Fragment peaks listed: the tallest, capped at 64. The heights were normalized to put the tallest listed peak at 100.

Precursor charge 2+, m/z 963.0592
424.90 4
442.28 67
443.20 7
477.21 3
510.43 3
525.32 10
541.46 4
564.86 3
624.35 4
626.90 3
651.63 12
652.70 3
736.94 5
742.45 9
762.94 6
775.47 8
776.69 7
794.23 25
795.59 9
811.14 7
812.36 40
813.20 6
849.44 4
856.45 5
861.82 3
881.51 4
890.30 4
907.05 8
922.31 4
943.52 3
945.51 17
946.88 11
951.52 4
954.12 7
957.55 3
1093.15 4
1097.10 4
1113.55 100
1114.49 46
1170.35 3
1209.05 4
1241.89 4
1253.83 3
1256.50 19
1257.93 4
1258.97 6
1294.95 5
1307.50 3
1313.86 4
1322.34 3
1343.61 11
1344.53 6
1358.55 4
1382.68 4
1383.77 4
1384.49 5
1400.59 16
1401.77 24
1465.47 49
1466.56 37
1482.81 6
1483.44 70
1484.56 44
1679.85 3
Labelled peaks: {"442.28": "y4", "443.20": "y4 isotope", "525.32": "b5", "541.46": "y5", "775.47": "y7", "794.23": "b8-H2O", "795.59": "b8-NH3", "812.36": "b8", "813.20": "b8 isotope", "881.51": "a9", "954.12": "parent-H2O 2+", "1113.55": "y10", "1114.49": "y10 isotope", "1256.50": "y11", "1343.61": "y12", "1344.53": "y12 isotope", "1382.68": "y13-H2O", "1383.77": "y13-NH3", "1384.49": "b13", "1400.59": "y13", "1483.44": "b14", "1484.56": "b14 isotope", "1679.85": "b16"}
Match: VLQALGSE[Methyl]PIQYAVPVVK (0.90)
PTMs: methylation on E8
Calculated monoisotopic mass: 1924.1033 Da
Share of listed intensity explained: 63%
Backbone bonds with an ion: 8 of 17
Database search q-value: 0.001
Taxon: Homo sapiens
Precursor neutral mass: 1924.104 Da
Residues the ladder does not order: V1-L5, P9-Q11, Y12-A13, P15-V16, V17-K18

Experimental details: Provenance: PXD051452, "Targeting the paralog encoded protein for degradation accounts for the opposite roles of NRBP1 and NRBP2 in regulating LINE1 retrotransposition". Origin (species): Homo sapiens. The sample: strain: MCF-7; material: cells; extract: immunoprecipitate, in-gel trypsin digest. The proteins had been digested by trypsin. The fragment scans are low resolution (about ±0.5 m/z).